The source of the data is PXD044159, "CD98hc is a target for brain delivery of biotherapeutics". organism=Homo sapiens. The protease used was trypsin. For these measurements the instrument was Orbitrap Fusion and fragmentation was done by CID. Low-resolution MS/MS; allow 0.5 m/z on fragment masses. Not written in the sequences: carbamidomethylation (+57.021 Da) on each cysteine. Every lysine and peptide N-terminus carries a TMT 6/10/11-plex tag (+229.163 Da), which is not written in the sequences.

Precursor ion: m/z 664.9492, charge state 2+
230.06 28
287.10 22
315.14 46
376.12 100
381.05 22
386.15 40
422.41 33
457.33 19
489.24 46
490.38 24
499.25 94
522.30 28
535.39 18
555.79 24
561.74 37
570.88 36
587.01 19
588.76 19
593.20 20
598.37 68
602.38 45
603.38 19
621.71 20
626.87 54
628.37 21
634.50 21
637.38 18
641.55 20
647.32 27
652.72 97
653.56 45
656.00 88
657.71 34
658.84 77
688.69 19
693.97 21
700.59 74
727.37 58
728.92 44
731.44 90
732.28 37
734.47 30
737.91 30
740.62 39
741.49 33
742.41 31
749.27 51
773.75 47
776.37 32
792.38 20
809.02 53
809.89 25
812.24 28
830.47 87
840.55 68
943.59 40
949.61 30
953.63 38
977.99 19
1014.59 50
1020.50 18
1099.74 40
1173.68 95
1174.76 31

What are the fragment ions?
y1 (376.12); y2 (489.24); y3 (602.38); y4 (731.44); y5 (830.47); y6 (943.59); b1 (386.15); b2 (499.25); b3 (598.37); b4 (727.37); b5 (840.55); b6 (953.63); precursor-H2O^2 (656.00); y3 M+1 (603.38); y4 M+1 (732.28)

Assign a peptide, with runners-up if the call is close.
RLVELLK (fairly confident, 90%)

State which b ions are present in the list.
b1, b2, b3, b4, b5 and b6.

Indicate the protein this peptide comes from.
Fibrous sheath-interacting protein 1 (FSIP1, Q8NA03), residues 278 to 284; the same sequence is also encoded elsewhere (other genes: 1).

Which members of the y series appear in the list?
y1, y2, y3, y4, y5 and y6.

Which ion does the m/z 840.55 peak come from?
m/z 840.55 is b5: the first 5 residues (RLVEL), charge 1+.